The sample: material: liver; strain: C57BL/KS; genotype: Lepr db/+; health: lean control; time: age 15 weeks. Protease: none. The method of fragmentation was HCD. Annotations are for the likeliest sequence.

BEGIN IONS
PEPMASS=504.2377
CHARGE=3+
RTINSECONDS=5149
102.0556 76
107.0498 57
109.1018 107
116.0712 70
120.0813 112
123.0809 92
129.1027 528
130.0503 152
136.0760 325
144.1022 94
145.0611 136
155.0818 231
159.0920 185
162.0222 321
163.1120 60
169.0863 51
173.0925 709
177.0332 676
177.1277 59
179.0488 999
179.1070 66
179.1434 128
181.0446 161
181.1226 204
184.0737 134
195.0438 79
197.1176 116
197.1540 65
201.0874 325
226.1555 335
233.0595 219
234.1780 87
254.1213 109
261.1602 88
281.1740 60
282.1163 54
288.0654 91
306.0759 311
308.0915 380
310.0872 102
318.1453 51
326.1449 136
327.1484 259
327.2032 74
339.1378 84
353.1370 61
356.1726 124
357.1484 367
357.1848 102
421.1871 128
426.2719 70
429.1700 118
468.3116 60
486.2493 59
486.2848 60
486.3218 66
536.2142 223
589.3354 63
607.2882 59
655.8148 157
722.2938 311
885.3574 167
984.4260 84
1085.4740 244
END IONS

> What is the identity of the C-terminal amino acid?
M, methionine.

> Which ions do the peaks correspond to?
421.1871 y3 +RDM, 536.2142 y4 +D, 722.2938 y5 +W, 885.3574 y6 +Y, 984.4260 y7 +V, 1085.4740 y8 +T, 607.2882 y9++ +K, 655.8148 y10++ +P, 201.0874 b2 +AE, 353.1370 y5-NH3++, 173.0925 a2, 327.2032 internal-PKT, 426.2719 internal-PKTV, 589.3354 internal-PKTVY, 102.0556 E immonium, 136.0760 Y immonium, 159.0920 W immonium

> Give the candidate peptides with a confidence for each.
AEPKTVYWDRDM - almost certain

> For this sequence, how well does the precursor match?
Against the calculated m/z of 504.2380, the error is -0.6 ppm.